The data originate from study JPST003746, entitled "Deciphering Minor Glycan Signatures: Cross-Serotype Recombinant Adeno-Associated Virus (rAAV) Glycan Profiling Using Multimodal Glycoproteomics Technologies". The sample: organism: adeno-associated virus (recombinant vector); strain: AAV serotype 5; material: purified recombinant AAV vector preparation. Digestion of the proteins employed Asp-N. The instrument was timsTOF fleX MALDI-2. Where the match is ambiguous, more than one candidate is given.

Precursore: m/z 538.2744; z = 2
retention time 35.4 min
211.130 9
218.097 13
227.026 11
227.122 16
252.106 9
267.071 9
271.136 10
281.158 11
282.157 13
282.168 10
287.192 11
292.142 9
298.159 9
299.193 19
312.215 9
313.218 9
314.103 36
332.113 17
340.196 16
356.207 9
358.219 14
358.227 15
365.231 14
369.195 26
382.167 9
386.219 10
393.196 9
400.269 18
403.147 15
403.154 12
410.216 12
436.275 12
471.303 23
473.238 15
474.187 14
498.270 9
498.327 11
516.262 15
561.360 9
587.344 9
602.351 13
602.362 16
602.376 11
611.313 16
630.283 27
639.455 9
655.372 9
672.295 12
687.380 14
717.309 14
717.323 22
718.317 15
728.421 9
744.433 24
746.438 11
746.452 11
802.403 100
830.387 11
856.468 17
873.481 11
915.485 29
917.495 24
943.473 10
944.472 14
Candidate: DETGAKVERA
Conf.: 90%
Mods: none
Molecular formula: C43H74N14O18
Calculated mass: 1074.5306 Da
Backbone bonds with an ion: 3 of 9
Observed mass: 1074.534 Da
Matched peaks: 403.147 (b(4)), 474.187 (b(5)), 602.362 (y(5)), 830.387 (b(8)), 943.473 (y(9)-NH3)